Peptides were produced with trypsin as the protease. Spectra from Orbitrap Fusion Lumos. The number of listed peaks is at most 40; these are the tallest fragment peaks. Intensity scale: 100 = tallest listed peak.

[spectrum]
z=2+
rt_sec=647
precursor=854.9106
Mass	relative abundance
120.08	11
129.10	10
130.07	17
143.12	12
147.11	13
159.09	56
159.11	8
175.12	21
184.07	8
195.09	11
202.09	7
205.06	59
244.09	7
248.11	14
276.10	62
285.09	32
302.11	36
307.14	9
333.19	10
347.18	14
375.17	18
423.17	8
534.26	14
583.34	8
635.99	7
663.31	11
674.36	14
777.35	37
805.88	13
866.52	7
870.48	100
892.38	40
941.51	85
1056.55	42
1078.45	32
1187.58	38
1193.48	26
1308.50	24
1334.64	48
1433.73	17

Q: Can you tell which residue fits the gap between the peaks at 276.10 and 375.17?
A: Measured gap 99.07 versus residue mass 99.07: a match to valine (V).

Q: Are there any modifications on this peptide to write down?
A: Yes, oxidation on M1.

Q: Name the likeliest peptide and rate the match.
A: M(+15.99)GAVFMDAPVSGGVGAAR - 99%

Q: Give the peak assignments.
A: 175.12 (y1 +R), 674.36 (y8), 870.48 (y10 +PV), 941.51 (y11 +A), 1056.55 (y12 +D), 1187.58 (y13 +M), 1334.64 (y14 +F), 1433.73 (y15 +V), 205.06 (b2 +M(+15.99)G), 276.10 (b3 +A), 375.17 (b4 +V), 248.11 (a3), 347.18 (a4), 120.08 (immonium F)

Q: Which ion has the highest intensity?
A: Identity of m/z 870.48: y10 - the last 10 residues (PVSGGVGAAR), charge 1+.